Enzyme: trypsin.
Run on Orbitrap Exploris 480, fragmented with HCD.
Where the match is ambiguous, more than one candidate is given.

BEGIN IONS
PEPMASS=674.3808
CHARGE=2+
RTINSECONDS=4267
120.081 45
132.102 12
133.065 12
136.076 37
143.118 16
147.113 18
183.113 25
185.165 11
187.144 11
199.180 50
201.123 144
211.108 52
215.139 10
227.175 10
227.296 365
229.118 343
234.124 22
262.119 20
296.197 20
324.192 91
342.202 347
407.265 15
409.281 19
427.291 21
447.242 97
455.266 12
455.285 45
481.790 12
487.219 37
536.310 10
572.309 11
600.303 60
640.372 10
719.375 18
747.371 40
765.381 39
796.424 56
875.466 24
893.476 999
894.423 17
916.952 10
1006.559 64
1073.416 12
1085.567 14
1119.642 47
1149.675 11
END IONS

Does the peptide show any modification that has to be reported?
Modifications to report: none.

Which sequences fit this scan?
EVLIPPYELFK, 0.99

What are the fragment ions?
147.113 y1; 407.265 y3; 536.310 y4; 796.424 y6; 893.476 y7; 447.242 y7^2; 1006.559 y8; 1119.642 y9; 229.118 b2; 342.202 b3; 455.285 b4; 875.466 y7-H2O; 211.108 b2-H2O; 324.192 b3-H2O; 201.123 a2; 427.291 a4; 199.180 LI-CO internal; 227.175 LI internal; 487.219 PPYE internal; 600.303 PPYEL internal; 747.371 PPYELF internal; 120.081 imm F; 136.076 imm Y

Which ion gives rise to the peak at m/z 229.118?
The m/z 229.118 peak is b2, meaning the first 2 residues (EV), charge 1+.

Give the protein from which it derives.
Ecto-ADP-ribosyltransferase 4 (ART4, Q93070), residues 244 to 254.

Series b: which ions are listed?
b2, b3 and b4.

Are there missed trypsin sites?
Missed cleavages: none.